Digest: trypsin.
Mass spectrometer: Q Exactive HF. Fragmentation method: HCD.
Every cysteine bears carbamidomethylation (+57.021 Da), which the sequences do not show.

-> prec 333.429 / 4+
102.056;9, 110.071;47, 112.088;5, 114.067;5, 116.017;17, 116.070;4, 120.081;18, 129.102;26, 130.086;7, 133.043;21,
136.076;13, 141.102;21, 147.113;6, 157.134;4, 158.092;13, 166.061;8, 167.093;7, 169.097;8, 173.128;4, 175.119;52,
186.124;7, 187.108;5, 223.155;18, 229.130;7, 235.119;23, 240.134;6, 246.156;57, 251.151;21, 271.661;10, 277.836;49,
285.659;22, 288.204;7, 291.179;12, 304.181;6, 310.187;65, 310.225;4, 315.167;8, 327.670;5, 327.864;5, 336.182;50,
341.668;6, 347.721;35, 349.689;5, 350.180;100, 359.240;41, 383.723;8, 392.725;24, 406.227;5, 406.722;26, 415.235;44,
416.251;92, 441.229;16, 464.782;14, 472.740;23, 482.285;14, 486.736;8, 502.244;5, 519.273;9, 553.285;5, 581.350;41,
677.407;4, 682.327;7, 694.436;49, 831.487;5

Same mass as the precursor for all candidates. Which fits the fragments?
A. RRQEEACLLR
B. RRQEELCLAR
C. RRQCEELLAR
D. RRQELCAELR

RRQEELCLAR, option B. Matched fragment ions of the b and y series: 4 for A, 8 for B, 4 for C and 3 for D.

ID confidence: high, 99%
Marked peaks:
102.056: imm E
112.088: imm R-NH3
133.043: imm C(cam)
158.092: y1-NH3+
175.119: y1+
229.130: y2-NH3+
246.156: y2+
285.659: b4++
341.668: b5-NH3++
350.180: b5++
359.240: y3+
406.722: b6++
486.736: b7++
502.244: y4-NH3+
519.273: y4+
553.285: b4-NH3+
682.327: b5-NH3+